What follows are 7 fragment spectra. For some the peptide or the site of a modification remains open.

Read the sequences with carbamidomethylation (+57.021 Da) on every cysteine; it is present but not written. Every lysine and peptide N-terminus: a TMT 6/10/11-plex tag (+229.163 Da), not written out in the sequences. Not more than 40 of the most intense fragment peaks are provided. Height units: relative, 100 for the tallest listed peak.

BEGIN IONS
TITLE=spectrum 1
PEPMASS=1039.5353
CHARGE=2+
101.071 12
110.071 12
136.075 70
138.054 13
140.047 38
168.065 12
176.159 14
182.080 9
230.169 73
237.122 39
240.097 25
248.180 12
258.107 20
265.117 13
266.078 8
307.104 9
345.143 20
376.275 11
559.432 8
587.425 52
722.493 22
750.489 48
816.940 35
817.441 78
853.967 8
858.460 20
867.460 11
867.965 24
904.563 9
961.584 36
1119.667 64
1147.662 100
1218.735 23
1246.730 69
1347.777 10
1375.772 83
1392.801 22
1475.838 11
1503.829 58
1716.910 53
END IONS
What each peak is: 101.071 imm. Q; 136.075 imm. Y; 182.080 y1; 230.169 cleaved tag; 237.122 internal-TY-CO; 240.097 internal-EQ-H2O; 258.107 internal-EQ; 265.117 internal-TY; 345.143 y2; 559.432 a1; 587.425 b1; 722.493 a2; 750.489 b2; 816.940 b10 2+; 858.460 b11-H2O 2+; 867.460 b11 2+; 904.563 b4; 961.584 b5; 1119.667 a6; 1147.662 b6; 1218.735 a7; 1246.730 b7; 1347.777 a8; 1375.772 b8; 1475.838 a9; 1503.829 b9
Proposed sequence: KYPGGWVEQETYY (prob. 0.99)

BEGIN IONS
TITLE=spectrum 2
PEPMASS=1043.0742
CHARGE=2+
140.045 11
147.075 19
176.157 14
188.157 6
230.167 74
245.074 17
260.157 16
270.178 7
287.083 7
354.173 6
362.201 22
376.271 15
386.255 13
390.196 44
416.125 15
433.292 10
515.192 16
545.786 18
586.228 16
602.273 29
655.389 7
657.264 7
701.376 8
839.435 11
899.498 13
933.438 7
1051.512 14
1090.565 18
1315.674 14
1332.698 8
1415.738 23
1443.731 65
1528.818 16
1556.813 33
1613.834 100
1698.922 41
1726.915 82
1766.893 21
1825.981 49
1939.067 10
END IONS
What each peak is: 147.075 y1; 230.167 cleaved tag; 260.157 y2; 270.178 internal-GLV; 354.173 internal-PQQ; 362.201 a1; 390.196 b1; 602.273 b3; 701.376 internal-PDMK; 1090.565 b5; 1315.674 b7; 1415.738 a8; 1443.731 b8; 1528.818 a9; 1556.813 b9; 1613.834 b10; 1698.922 a11; 1726.915 b11; 1825.981 b12; 1939.067 b13
Proposed sequence: CPDMKPQQIGLVLQ (prob. 0.98)

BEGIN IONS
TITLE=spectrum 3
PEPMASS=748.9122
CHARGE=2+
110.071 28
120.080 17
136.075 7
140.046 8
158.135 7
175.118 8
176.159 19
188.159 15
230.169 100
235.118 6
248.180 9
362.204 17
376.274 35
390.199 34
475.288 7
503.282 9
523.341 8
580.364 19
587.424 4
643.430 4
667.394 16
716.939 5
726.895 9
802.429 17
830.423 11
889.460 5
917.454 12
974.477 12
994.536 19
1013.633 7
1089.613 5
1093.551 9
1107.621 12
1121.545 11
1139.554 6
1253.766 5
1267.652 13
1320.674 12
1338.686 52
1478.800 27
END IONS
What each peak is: none
Proposed sequence: none found

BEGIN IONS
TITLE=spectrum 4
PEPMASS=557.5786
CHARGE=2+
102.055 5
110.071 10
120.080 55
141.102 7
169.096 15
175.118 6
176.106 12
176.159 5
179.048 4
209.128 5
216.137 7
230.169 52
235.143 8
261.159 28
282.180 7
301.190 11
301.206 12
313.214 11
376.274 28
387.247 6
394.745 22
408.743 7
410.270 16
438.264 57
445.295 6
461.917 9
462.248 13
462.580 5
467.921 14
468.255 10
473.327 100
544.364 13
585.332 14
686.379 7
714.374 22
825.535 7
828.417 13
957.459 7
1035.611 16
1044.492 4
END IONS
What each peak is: none
Proposed sequence: no peptide assigned

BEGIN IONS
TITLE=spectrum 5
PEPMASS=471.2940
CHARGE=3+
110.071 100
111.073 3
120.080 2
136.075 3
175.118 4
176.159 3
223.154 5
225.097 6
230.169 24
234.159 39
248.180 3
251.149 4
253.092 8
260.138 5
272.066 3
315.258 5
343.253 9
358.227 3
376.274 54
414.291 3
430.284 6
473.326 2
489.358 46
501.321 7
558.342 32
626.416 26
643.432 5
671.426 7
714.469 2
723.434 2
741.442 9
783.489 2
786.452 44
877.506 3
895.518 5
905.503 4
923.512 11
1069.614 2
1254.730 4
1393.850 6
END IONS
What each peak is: 110.071 imm. H; 111.073 imm. H M+1; 223.154 internal-HL-CO; 225.097 internal-DH-CO; 230.169 cleaved tag; 251.149 internal-HL; 253.092 internal-DH; 376.274 y1; 430.284 b2; 489.358 y2; 626.416 y3; 643.432 a4; 671.426 b4; 723.434 y4-H2O; 741.442 y4; 786.452 b5; 895.518 a6; 905.503 b6-H2O; 923.512 b6
Proposed sequence: SLLQDHLK (prob. 0.70); alternatively LSLQDHLK (prob. 0.10); alternatively SLQLDHLK (prob. 0.05)
Two adjacent residues could be the other way round.

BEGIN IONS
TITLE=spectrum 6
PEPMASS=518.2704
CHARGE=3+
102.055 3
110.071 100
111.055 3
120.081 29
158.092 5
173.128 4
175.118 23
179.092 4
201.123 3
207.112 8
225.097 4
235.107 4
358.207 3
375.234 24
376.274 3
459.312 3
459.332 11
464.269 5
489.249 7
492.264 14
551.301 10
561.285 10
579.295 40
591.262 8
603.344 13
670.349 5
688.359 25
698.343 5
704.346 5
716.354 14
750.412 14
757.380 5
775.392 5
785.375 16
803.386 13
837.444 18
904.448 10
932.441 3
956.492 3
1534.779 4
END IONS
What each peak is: 110.071 imm. H; 120.081 imm. F; 158.092 y1-NH3; 173.128 internal-SL-CO; 175.118 y1; 201.123 internal-SL; 207.112 internal-FS-CO; 225.097 internal-SH; 235.107 internal-FS; 358.207 y3-NH3; 375.234 y3; 464.269 a2; 492.264 b2; 551.301 a3; 561.285 b3-H2O; 579.295 b3; 603.344 y5; 688.359 a4; 698.343 b4-H2O; 716.354 b4; 750.412 y6; 775.392 a5; 785.375 b5-H2O; 803.386 b5; 837.444 y7; 932.441 b6-H2O; 956.492 y8-H2O
Proposed sequence: DFSHSFLDSLR (prob. 0.99)

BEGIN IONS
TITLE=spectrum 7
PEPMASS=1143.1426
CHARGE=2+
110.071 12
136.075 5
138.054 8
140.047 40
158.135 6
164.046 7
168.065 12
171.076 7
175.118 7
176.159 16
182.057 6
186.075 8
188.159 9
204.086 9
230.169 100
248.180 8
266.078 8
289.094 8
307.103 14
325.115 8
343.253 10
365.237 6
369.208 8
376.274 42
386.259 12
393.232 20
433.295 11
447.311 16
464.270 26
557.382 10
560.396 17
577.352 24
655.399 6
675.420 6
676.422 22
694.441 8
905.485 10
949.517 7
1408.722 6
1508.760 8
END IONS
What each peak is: none
Proposed sequence: no reliable match

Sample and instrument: The sample was obtained from Nematostella vectensis. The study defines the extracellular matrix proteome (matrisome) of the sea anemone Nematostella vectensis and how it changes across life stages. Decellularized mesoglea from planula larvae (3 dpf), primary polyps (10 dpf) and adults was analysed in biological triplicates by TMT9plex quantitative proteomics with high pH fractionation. Proteins were subjected to digestion with trypsin. Data were collected on Q Exactive.